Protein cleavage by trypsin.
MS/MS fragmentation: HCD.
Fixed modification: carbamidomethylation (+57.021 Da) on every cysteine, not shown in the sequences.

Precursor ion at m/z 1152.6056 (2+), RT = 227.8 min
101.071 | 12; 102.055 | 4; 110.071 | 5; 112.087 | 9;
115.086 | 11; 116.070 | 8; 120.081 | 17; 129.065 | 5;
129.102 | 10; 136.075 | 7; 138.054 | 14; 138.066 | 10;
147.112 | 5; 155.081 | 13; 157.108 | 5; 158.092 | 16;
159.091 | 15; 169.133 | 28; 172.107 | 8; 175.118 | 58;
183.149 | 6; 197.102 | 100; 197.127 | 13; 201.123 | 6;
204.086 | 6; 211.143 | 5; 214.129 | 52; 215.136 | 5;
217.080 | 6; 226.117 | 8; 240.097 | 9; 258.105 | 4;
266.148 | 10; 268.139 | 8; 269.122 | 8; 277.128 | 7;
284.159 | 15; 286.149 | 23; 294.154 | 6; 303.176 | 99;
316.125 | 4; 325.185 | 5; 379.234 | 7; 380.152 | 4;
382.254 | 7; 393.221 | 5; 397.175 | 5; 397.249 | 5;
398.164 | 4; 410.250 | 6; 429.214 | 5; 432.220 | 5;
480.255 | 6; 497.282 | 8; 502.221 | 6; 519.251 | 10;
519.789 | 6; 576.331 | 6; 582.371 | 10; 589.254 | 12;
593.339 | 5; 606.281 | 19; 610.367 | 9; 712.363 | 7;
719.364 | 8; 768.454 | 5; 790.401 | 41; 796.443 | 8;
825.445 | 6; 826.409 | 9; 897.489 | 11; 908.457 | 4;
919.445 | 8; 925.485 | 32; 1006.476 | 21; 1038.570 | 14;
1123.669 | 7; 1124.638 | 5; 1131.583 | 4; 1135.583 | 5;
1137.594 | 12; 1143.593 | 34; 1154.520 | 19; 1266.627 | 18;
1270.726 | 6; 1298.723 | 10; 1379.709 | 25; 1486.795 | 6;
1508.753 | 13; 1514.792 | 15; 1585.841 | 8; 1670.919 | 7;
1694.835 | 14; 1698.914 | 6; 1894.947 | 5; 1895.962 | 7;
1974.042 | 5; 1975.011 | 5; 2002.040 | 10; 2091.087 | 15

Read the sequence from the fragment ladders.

The precursor appears at m/z 1152.6056 with charge 2+; its neutral mass is 2303.197 Da.

y series, read from the C-terminus, starting from water plus a proton (19.018):
y1 175.118: +156.100 = R
y2 303.176: +128.058 = Q
y3 432.220: +129.044 = E
y4 519.251: +87.031 = S
y5 606.281: +87.030 = S
y6 719.364: +113.083 = L/I
y7 790.401: +71.037 = A
y8 919.445: +129.044 = E
y9 1006.476: +87.031 = S
y11 1266.627: +260.151 = a gap that may be F + L/I (this step gives no order)
y12 1379.709: +113.082 = L/I
y13 1508.753: +129.044 = E
y14 1694.835: +186.082 = W
y16 1894.947: +200.112 = a gap that may be L/I + S, or T + V (this step gives no order)
MH+ - last y ion: 409.26 = an unassigned stretch

Series: b; read from: N-terminus; start: a proton (1.007):
b2 214.129: +213.122 = a gap that may be G + R, or N + V (this step gives no order)
b4 410.250: +196.121 = a gap that may be P + V (this step gives no order)
b5 497.282: +87.032 = S
b6 610.367: +113.085 = L/I
b7 796.443: +186.076 = W
b8 925.485: +129.042 = E
b9 1038.570: +113.085 = L/I
b11 1298.723: +260.153 = a gap that may be F + L/I (this step gives no order)
b13 1514.792: +216.069 = a gap that may be D + T, or E + S (this step gives no order)
b14 1585.841: +71.049 = A
b15 1698.914: +113.073 = L/I

Result: <gap 213.122><gap 196.121>SLWEL<gap 260.153>SEALSSEQR, incomplete where a mass is shown. Leu and Ile weigh the same, so both are written L.

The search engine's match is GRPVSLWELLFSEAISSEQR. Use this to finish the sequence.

The gap of 213.122 is GR, calculated 213.123.
The gap of 196.121 is PV, calculated 196.121.
The gap of 260.153 is LF, calculated 260.152.
Total: 2303.191 Da calculated, 2303.197 Da from the precursor.

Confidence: 99%
Fragment ions:
m/z 101.071: imm(Q)
m/z 102.055: imm(E)
m/z 112.087: imm(R-NH3)
m/z 120.081: imm(F)
m/z 157.108: y1-H2O
m/z 158.092: y1-NH3
m/z 159.091: imm(W)
m/z 169.133: internal-PV-CO
m/z 175.118: y1
m/z 197.102: b2-NH3
m/z 197.127: internal-PV
m/z 201.123: internal-SL
m/z 214.129: b2
m/z 217.080: internal-SE
m/z 240.097: internal-EQ-H2O
m/z 258.105: internal-EQ
m/z 266.148: internal-PVS-H2O
m/z 284.159: internal-PVS
m/z 286.149: y2-NH3
m/z 294.154: b3-NH3
m/z 303.176: y2
m/z 316.125: internal-WE
m/z 382.254: a4
m/z 393.221: b4-NH3
m/z 410.250: b4
m/z 429.214: internal-LWE
m/z 432.220: y3
m/z 480.255: b5-NH3
m/z 497.282: b5
m/z 502.221: y4-NH3
m/z 519.251: y4
m/z 576.331: b10 2+
m/z 582.371: a6
m/z 589.254: y5-NH3
m/z 593.339: b6-NH3
m/z 606.281: y5
m/z 610.367: b6
m/z 712.363: internal-PVSLWE
m/z 719.364: y6
m/z 768.454: a7
m/z 790.401: y7
m/z 796.443: b7
m/z 897.489: a8
m/z 908.457: b8-NH3
m/z 919.445: y8
m/z 925.485: b8
m/z 1006.476: y9
m/z 1038.570: b9
m/z 1143.593: precursor-H2O 2+
m/z 1266.627: y11
m/z 1270.726: a11
m/z 1298.723: b11
m/z 1379.709: y12
m/z 1486.795: a13
m/z 1508.753: y13
m/z 1514.792: b13
m/z 1585.841: b14
m/z 1670.919: a15
m/z 1694.835: y14
m/z 1698.914: b15
m/z 1894.947: y16
m/z 1895.962: y16 iso1